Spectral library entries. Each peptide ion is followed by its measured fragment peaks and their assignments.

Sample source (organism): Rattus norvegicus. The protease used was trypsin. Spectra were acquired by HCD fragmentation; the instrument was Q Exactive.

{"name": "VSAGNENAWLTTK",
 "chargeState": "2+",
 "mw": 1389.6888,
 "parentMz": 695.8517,
 "msms": [[147.113, 66, "y1"], [159.076, 28, "int. SA"], [159.091, 13, "Imm-W"], [159.112, 41, "a2"], [169.097, 53, "b2-H2O"], [175.119, 29], [187.071, 9], [187.108, 40, "b2"], [207.112, 70], [216.098, 14, "int. SAG"], [222.123, 10], [230.113, 11], [235.107, 31], [240.098, 10], [240.134, 54, "b3-H2O"], [244.092, 10, "int. NE"], [248.160, 38, "y2"], [251.150, 11], [258.144, 10, "b3"], [294.180, 28], [310.175, 44], [349.207, 100, "y3"], [384.190, 12], [403.161, 43], [444.279, 10, "y4-H2O"], [457.243, 11], [459.185, 10], [462.293, 56, "y4"], [508.150, 11], [522.226, 9], [555.263, 21], [617.756, 13], [648.370, 64, "y5"], [652.341, 9], [653.259, 22], [678.320, 9], [719.407, 55, "y6"], [743.320, 10, "b8"], [747.435, 12], [784.295, 9], [815.441, 11, "y7-H2O"], [833.447, 57, "y7"], [841.327, 29], [944.487, 10, "y8-H2O"], [962.502, 38, "y8"], [963.491, 23], [969.532, 11], [970.365, 10], [1064.598, 13], [1076.534, 35, "y9"], [1082.622, 9], [1091.504, 11], [1092.486, 26], [1133.560, 83, "y10"], [1135.630, 44], [1156.419, 51], [1158.424, 13], [1163.613, 13], [1204.589, 49, "y11"], [1255.554, 22], [1274.602, 11, "y12-NH3"], [1291.630, 34, "y12"], [1292.617, 10], [1333.499, 9]]}
Assignment confidence: 0.99

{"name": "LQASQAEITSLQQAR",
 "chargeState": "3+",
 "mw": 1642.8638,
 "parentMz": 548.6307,
 "msms": [[158.093, 10, "y1-NH3"], [171.113, 12], [173.129, 8], [174.087, 10], [175.119, 35, "y1"], [181.097, 13], [185.165, 9], [199.108, 11], [201.124, 12], [202.082, 14], [226.119, 55], [228.171, 10], [229.116, 11], [242.150, 24, "b2"], [245.124, 15], [246.156, 9, "y2"], [262.151, 12], [283.141, 17], [287.136, 8, "int. QAS"], [301.151, 24], [313.188, 9, "b3"], [325.187, 41], [341.174, 12], [361.220, 44], [374.215, 17, "y3"], [394.208, 9], [412.219, 10], [450.762, 8], [451.264, 13], [453.284, 11], [472.254, 12], [485.246, 8, "y4-NH3"], [490.263, 95], [495.254, 11], [502.274, 53, "y4"], [513.265, 13], [528.278, 9, "b5"], [589.331, 95], [599.317, 10, "b6"], [600.309, 13], [615.359, 34, "y5"], [617.342, 53], [681.339, 42], [702.399, 100], [723.419, 9], [728.357, 18, "b7"], [730.427, 23], [740.432, 17], [741.433, 17], [794.425, 20], [803.443, 100, "y7"], [814.451, 10], [829.495, 13], [882.505, 10], [883.508, 16], [893.495, 9], [900.516, 27], [901.518, 41], [916.523, 21, "y8"], [920.524, 15], [921.524, 24], [938.530, 10], [939.534, 18], [1052.613, 13]]}
Assignment confidence: 0.99

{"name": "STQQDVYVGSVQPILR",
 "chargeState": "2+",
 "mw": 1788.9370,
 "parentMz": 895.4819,
 "msms": [[159.113, 9, "int. SV-CO"], [171.076, 4, "b2-H2O"], [173.129, 3], [175.119, 15, "y1"], [187.107, 4, "int. SV"], [189.087, 3, "b2"], [190.053, 16], [199.070, 3], [201.123, 3], [215.139, 11], [217.082, 3], [240.098, 5], [243.132, 18], [257.123, 4, "int. QQ"], [272.171, 9], [299.135, 8, "b3-H2O"], [303.137, 13], [312.154, 15], [330.165, 8], [332.106, 4], [343.161, 5, "int. QDV"], [355.126, 8], [372.150, 4, "int. QQD"], [402.204, 10], [426.200, 5], [481.311, 4, "y4-NH3"], [498.338, 33, "y4"], [542.214, 4, "b5-H2O"], [543.205, 3, "b5-NH3"], [553.343, 4], [560.229, 11, "b5"], [589.020, 4], [589.320, 4], [606.256, 3], [626.397, 16, "y5"], [640.325, 3], [642.286, 3], [659.296, 3, "b6"], [660.302, 3], [725.467, 10, "y6"], [726.457, 3], [743.376, 4], [792.426, 4, "y14-H2O^2"], [812.488, 10], [813.510, 4], [822.347, 3], [869.519, 100, "y8"], [871.414, 4], [878.387, 4], [968.586, 51, "y9"], [984.512, 3], [1028.549, 22], [1131.648, 87, "y10"], [1143.579, 11], [1201.657, 3], [1214.531, 5], [1230.721, 18, "y11"], [1257.593, 10], [1258.612, 5], [1345.746, 20, "y12"], [1359.668, 11], [1386.657, 11], [1473.802, 10, "y13"], [1475.794, 4]]}
Assignment confidence: 0.90